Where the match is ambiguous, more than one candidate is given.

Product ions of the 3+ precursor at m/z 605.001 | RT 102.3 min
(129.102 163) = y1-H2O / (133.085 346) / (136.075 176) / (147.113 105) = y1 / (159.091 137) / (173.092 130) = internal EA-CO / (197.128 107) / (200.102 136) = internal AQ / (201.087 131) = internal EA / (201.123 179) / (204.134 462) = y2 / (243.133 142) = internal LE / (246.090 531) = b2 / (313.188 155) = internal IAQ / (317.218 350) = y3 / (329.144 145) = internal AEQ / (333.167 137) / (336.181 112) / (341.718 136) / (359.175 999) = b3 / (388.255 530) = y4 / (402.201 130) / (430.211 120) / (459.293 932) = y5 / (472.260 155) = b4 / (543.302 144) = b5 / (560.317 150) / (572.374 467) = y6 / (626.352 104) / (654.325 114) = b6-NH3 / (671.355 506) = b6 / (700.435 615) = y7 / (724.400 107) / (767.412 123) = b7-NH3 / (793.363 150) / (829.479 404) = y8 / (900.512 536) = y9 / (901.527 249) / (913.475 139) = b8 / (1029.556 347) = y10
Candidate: MNLIAQLEAEQIAALGK - 99%
Modified residues: none; Theoretical neutral mass: 1811.9815 Da; Intensity explained: 78%; Measured neutral mass: 1811.981 Da

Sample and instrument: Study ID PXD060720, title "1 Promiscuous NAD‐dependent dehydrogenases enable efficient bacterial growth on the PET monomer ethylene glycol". Organism of origin: Paracoccus denitrificans SD1. Conditions of this sample: material: cells. Cleavage enzyme: trypsin. These are HCD spectra acquired on Orbitrap Exploris 480.